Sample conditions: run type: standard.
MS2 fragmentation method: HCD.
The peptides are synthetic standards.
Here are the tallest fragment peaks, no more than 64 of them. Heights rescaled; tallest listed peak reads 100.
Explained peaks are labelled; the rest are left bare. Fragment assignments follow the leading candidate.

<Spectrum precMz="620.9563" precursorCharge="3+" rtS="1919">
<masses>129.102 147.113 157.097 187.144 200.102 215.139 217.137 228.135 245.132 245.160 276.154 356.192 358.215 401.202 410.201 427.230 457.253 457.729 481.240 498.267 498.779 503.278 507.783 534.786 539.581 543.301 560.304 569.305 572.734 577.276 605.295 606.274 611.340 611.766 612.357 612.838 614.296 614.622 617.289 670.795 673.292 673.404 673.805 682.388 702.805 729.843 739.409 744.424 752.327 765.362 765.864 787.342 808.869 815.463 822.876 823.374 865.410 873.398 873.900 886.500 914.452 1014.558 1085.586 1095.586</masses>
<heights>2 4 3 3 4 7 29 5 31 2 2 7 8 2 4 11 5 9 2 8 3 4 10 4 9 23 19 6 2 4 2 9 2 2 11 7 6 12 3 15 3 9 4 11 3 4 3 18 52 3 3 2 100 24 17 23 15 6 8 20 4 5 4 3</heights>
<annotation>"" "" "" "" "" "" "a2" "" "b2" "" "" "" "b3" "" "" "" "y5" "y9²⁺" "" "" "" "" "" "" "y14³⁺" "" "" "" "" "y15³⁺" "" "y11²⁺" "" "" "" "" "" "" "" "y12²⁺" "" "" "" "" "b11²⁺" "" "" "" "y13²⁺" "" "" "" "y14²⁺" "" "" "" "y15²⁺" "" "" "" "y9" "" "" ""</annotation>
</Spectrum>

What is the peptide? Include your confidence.
MLLYEC[Carbamidomethyl]HPTVC[Carbamidomethyl]PAGGR
Confidence: 0.99
Other contenders: none found